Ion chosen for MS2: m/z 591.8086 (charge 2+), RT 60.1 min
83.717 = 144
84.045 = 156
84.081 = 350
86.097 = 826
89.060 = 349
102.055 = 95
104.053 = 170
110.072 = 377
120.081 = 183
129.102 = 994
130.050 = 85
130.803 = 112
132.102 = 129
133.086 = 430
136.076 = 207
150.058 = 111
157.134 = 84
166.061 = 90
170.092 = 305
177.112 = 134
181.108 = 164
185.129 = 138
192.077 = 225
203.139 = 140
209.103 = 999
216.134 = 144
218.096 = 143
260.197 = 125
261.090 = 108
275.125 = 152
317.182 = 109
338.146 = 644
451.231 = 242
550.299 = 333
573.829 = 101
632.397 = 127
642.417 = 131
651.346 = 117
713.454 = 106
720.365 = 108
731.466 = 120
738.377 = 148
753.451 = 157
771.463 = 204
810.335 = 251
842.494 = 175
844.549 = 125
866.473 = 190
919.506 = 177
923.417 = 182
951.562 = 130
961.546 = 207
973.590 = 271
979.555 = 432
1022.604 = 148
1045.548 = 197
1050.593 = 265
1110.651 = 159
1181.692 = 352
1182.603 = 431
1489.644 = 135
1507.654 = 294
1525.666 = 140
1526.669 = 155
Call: HHFEQMLKL 0.99
Chemical formula: C54H83N15O13S
Mass error: +0.9 ppm
Matched intensity: 25%
Source protein: Nuclear pore complex protein Nup155 (NUP155, O75694)
Observed mass: 1181.603 Da
Residues the ladder does not order: F3-M6
Labelled peaks: 84.045 E-H2O immonium, 84.081 K-NH3 immonium, 86.097 L/I immonium, 102.055 E immonium, 104.053 M immonium, 110.072 H immonium, 120.081 F immonium, 132.102 y1, 260.197 y2, 275.125 b2, 810.335 b6, 923.417 b7, 1045.548 y8, 1182.603 p
Likely interfering peptide: AHELVTSKIAL (2+, m/z 591.35): 203.139 y2, 209.103 b2, 338.146 b3, 451.231 b4, 550.299 b5, 632.397 y6, 651.346 b6, 731.466 y7, 738.377 b7, 844.549 y8, 866.473 b8, 973.590 y9, 979.555 b9, 1050.593 b10, 1110.651 y10

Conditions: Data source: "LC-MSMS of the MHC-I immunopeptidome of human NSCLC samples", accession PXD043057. The biological source of the sample is Homo sapiens. Recorded for this sample: material: lung tumor tissue; clinical group: non-small cell lung carcinoma; extract: MHC class I immunoprecipitation (W6/32), eluted peptides. There was no protease digestion in this experiment. Measurements were performed with orbitrap as the instrument.